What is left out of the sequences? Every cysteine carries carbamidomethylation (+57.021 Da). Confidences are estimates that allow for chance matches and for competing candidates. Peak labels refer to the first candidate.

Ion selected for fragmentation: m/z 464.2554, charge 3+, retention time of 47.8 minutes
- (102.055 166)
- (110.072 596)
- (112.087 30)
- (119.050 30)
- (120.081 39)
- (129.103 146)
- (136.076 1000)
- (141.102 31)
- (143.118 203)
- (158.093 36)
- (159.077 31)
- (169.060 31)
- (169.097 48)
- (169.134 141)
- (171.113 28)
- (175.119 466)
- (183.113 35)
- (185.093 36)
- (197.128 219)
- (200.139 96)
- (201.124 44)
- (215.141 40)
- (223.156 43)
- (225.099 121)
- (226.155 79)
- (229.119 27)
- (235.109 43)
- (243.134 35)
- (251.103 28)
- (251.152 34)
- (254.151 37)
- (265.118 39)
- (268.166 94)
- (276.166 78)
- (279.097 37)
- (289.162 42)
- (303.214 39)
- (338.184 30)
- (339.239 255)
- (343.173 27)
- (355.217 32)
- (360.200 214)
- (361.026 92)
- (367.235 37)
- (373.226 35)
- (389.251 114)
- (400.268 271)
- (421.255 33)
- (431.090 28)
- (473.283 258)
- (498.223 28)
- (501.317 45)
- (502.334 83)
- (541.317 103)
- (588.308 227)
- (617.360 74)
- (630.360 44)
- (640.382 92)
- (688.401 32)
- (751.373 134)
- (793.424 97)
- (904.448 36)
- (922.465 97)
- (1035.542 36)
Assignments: y1 = 175.119 | y2 = 289.162 | y3 = 360.200 | y4 = 473.283 | y5 = 588.308 | y6 = 751.373 | b3 = 373.226 | b5 = 541.317 | b6 = 640.382 | y1-NH3 = 158.093 | y3-NH3 = 343.173 | y8-NH3 = 904.448 | b3-H2O = 355.217 | int PAV = 268.166 | Imm-R-NH3 = 112.087 | Imm-Y = 136.076
Likeliest peptide: KLMPAVYDLANR (0.99)
Modified residues: none | Calculated mass: 1389.7439 Da | Precursor mass error: +0.4 ppm | Intensity explained: 41% | Bonds covered: 8 of 11 | Neutral mass: 1389.744 Da

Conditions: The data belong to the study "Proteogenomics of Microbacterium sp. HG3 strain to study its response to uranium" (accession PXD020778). The biological source of the sample is Microbacterium sp. The sample: strain: HG3. The digestion used trypsin. Instrument for these spectra: Q Exactive HF.